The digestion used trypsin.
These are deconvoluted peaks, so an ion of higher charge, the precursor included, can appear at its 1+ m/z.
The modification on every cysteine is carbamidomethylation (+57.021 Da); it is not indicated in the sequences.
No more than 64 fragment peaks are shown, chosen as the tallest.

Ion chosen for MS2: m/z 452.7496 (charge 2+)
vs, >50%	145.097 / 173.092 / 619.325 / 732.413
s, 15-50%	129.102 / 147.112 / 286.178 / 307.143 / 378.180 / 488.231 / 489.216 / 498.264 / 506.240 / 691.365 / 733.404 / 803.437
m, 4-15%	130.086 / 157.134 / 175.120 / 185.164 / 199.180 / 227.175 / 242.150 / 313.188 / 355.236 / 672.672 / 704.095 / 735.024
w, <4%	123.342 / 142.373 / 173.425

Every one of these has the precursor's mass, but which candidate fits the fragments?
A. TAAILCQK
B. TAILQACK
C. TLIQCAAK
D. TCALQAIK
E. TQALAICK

TAILQACK, option B. The counts of b and y ions that match are 4 for A, 9 for B, 2 for C, 2 for D and 3 for E.

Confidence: very high
Peak labels:
147.112,y1
307.143,y2
378.180,y3
506.240,y4
619.325,y5
732.413,y6
803.437,y7
173.092,b2
286.178,b3
129.102,y1-18
130.086,y1-17
488.231,y4-18
489.216,y4-17
145.097,a2
199.180,internal IL-28
227.175,internal IL
242.150,internal LQ
313.188,internal LQA
355.236,internal ILQ